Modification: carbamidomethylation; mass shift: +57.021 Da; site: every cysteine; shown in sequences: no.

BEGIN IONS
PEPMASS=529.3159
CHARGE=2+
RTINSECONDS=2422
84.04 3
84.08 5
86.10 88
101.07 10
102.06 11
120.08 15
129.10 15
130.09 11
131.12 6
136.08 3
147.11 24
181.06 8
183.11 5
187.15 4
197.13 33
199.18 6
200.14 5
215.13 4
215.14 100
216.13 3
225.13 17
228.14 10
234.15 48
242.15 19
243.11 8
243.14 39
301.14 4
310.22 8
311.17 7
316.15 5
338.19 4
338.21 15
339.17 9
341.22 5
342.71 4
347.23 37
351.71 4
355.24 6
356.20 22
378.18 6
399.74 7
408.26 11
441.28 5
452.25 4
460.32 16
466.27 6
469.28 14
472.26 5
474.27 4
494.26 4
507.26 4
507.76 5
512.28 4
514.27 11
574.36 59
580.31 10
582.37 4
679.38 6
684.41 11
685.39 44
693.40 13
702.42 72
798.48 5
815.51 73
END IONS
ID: ELLQNILSK
ID confidence: confident, 99%
Molecular formula: C47H84N12O15; Monoisotopic mass: 1056.6179 Da; Precursor mass error: -0.6 ppm; Explained intensity: 82%; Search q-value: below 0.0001
Peaks accounted for:
imm(E-H2O)	84.04
imm(K-NH3)	84.08
imm(L/I)	86.10
imm(Q)	101.07
a1	102.06
y1-H2O	129.10
y1-NH3	130.09
y1	147.11
int NI-CO	200.14
a2	215.14
y2-H2O	216.13
b2-H2O	225.13
int NI	228.14
y2	234.15
int LQ	242.15
int QN	243.11
b2	243.14
b3-H2O	338.21
int NIL	341.22
y6-H2O^2+	342.71
y3	347.23
y6^2+	351.71
int LLQ	355.24
int LQN	356.20
y7-NH3^2+	399.74
y7^2+	408.26
y4	460.32
b4-H2O	466.27
int LLQN	469.28
y5	574.36
b5-H2O	580.31
y6-H2O	684.41
y6-NH3	685.39
b6-H2O	693.40
y6	702.42
y7-NH3	798.48
y7	815.51

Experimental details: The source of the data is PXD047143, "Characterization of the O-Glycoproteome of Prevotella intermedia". The sample is from Prevotella intermedia ATCC 25611 = DSM 20706. Sample details: strain: ATCC 25611. Proteolytic enzyme: trypsin. Data were collected on Orbitrap Fusion Lumos.